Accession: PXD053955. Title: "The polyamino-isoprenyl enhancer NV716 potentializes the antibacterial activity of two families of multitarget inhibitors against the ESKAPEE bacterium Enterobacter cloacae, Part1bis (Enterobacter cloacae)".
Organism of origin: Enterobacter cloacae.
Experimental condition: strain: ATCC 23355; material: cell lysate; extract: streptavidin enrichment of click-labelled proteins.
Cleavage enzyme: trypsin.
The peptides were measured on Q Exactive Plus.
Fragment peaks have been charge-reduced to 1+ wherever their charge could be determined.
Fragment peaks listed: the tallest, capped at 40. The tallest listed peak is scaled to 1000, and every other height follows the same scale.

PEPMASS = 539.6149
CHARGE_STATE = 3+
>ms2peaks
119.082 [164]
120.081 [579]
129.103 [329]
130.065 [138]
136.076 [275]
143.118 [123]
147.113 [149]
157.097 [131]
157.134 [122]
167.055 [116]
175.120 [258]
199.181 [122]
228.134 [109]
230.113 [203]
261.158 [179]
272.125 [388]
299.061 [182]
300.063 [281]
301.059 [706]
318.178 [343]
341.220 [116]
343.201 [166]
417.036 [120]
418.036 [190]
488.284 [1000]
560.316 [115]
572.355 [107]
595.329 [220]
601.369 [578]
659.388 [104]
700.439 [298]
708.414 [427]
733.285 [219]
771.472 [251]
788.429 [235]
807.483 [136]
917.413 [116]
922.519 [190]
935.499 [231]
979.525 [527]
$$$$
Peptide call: LADSADC(+57.02)LAVLGIGGGK
Estimated probability: 99%
Formula: C68H117N19O24S
Monoisotopic mass: 1615.8240 Da
Precursor error: -0.7 ppm
Matched intensity: 37%
Backbone bonds with an ion: 8 of 16
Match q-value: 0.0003
Observed mass: 1615.823 Da
Matched peaks:
- y1, 147.113
- y3, 261.158
- y4, 318.178
- y6, 488.284
- y7, 601.369
- y8, 700.439
- y9, 771.472
- b7, 733.285
- b9, 917.413
- y1-H2O, 129.103
- a2, 157.134
- int GIG, 228.134
- int AVLG, 341.220